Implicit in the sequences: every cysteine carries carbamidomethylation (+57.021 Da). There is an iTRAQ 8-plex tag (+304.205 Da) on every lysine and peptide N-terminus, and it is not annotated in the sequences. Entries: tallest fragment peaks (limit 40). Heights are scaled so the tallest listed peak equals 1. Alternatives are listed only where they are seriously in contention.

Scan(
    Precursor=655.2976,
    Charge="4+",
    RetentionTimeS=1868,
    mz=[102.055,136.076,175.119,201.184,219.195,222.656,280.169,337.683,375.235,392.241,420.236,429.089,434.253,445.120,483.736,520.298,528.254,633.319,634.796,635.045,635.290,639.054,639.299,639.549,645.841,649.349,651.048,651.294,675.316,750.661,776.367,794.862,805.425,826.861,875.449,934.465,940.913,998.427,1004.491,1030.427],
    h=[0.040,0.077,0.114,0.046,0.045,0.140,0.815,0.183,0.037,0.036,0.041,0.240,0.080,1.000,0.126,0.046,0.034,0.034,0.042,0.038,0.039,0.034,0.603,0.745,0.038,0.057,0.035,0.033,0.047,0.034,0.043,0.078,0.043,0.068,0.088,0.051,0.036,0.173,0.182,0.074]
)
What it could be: {"SQESGYYDRM(+15.99)DYEDDRLR": "90%"}
Mass error: -1.7 ppm
Intensity explained: 57%
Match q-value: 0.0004
Observed mass: 2617.161 Da
Stretches of unproven order: S4-D11, Y12-E13, R16-L17
Peak labels:
ion	m/z
Imm-E	102.06
Imm-Y	136.08
y1	175.12
y3++	222.66
y4++	280.17
y5++	337.68
b1	392.24
y7++	483.74
b2	520.30
precursor-CH4SO++++	639.30
precursor-CH4SO++++ iso1	639.55
b3	649.35
precursor-NH3++++	651.05
precursor-NH3++++ iso1	651.29
b5-NH3	776.37
b11++	826.86
b14++	1030.43

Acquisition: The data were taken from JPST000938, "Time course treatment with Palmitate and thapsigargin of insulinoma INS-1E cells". The biological material was derived from Rattus rattus. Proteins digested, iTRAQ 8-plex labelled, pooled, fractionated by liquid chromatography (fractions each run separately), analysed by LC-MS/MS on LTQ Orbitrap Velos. Experimental condition: material: INS-1E insulinoma cells; strain: INS-1E. The sample was digested using trypsin. Acquisition: HCD on LTQ Orbitrap Velos.